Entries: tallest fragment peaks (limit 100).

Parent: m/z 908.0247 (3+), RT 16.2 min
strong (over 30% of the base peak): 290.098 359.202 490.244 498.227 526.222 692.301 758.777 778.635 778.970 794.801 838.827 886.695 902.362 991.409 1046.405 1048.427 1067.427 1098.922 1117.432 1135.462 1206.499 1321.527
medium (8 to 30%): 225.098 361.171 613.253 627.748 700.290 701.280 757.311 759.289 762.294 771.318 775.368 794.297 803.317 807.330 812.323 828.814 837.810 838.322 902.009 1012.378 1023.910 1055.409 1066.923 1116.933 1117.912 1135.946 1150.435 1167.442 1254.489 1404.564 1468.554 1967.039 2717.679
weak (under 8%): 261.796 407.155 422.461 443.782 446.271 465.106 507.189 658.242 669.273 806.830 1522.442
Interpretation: SSDVHSSGSSDAHM(ox)DASGPSDSDMPSR
Match probability: 99%
Modified residues: oxidation on M14; Chemical formula: C103H160N34O49S2; Theoretical neutral mass: 2721.0515 Da; Matched intensity: 78%; Order not fixed by the main ion series: S1-D3, S9-D11, P19-S20, S22-D23, P25-R27
Explained peaks: 359.202: y3; 490.244: y4; 692.301: y6; 807.330: y7; 991.409: y9; 1048.427: y10; 1135.462: y11; 1206.499: y12; 1321.527: y13; 1468.554: y14; 803.317: y15^2+; 838.827: y16^2+; 1055.409: y21^2+; 1098.922: y22^2+; 1167.442: y23^2+; 290.098: b3; 526.222: b5; 613.253: b6; 700.290: b7; 757.311: b8; 1046.405: b11; 1117.432: b12; 1254.489: b13; 627.748: b13^2+; 701.280: b14^2+; 758.777: b15^2+; 794.297: b16^2+; 837.810: b17^2+; 1116.933: b23^2+; 1404.564: y14-CH4SO; 771.318: y15-CH4SO^2+; 794.801: y15-NH3^2+; 806.830: y16-CH4SO^2+; 1066.923: y22-CH4SO^2+; 828.814: b17-H2O^2+; 498.227: a5; 902.009: p-H2O^3+; 902.362: p-NH3^3+; 225.098: int. HS; 1067.427: y22-CH4SO^2+ 13C

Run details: The sample is from Homo sapiens. The sample: strain: K562; treatment: none (nuclear proteome); extract: nuclear extract, FASP digest; method: label-free, SAX fractionation; fraction: SAX pH 6. The proteins underwent trypsin digestion. Fragmentation used: HCD.